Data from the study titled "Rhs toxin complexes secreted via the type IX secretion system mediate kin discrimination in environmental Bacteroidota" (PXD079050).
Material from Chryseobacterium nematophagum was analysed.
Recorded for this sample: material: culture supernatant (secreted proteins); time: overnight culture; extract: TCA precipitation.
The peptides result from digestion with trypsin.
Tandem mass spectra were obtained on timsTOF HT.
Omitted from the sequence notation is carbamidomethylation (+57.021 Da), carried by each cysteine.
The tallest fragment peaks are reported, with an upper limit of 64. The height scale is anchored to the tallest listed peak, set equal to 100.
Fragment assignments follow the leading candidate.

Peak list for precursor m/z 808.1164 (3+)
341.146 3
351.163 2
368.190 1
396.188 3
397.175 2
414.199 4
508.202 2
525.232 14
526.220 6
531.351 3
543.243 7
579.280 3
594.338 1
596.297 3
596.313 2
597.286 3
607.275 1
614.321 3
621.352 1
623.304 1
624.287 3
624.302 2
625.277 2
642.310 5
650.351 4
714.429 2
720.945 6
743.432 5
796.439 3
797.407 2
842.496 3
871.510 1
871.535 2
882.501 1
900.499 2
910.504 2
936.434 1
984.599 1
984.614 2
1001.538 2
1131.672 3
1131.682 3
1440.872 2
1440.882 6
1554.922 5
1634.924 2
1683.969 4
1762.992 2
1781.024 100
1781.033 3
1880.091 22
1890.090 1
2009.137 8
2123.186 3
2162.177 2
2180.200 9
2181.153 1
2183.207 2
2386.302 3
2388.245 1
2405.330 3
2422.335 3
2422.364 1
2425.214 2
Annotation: 531.351 is y5+, 743.432 is y7+ +PD, 984.614 is y9+ +IK, 1131.682 is y10+ +F, 1440.882 is y13+ +PVI, 720.945 is y13++, 1554.922 is y14+ +N, 1683.969 is y15+ +E, 842.496 is y15++, 1781.024 is y16+ +P, 1880.091 is y17+ +V, 2009.137 is y18+ +E, 2123.186 is y19+ +N, 2180.200 is y20+ +G, 414.199 is b4+, 543.243 is b5+ +E, 642.310 is b6+ +V, 882.501 is y16-NH3++, 2162.177 is y20-H2O+, 396.188 is b4-H2O+, 397.175 is b4-NH3+, 525.232 is b5-H2O+, 526.220 is b5-NH3+, 624.302 is b6-H2O+, 2422.335 is precursor+, 341.146 is PEN internal, 650.351 is PENPVI internal
Putative peptide: ELGNEVPENPVIFIKPDTAVLK, probability 99%
PTMs: none
Calculated monoisotopic mass: 2421.3155 Da
Precursor error: +4.9 ppm
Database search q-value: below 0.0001
Order taken from the database: E1-L2, P10-I12, I14-K15, P16-D17, T18-K22